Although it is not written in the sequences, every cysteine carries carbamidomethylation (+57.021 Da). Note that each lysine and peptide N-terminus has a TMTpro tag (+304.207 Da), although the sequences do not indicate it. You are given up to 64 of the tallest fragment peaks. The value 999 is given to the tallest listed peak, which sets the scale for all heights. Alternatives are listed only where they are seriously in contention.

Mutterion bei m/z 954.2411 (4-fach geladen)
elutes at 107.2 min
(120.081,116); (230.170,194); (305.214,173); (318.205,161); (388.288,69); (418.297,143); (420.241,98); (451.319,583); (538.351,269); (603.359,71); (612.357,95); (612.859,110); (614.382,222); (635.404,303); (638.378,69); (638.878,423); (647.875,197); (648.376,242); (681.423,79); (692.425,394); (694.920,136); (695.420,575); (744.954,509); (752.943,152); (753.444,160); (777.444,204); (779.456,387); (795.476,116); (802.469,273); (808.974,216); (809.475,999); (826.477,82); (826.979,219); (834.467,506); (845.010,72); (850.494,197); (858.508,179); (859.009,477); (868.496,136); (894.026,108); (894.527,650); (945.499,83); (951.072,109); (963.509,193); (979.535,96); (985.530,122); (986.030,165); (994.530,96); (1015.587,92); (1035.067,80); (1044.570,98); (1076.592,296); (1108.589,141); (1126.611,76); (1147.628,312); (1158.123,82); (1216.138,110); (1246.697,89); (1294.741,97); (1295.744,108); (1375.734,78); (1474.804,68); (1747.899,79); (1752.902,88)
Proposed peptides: unassigned
Neutral mass: 3812.935 Da

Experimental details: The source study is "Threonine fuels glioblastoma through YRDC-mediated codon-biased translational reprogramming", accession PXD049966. Taxon: Homo sapiens. Recorded for this sample: strain: GSC456; material: glioblastoma stem cells; health: glioblastoma; fraction: 04. Enzyme used for proteolysis: trypsin. How were the spectra acquired? On Orbitrap Fusion Lumos, using HCD.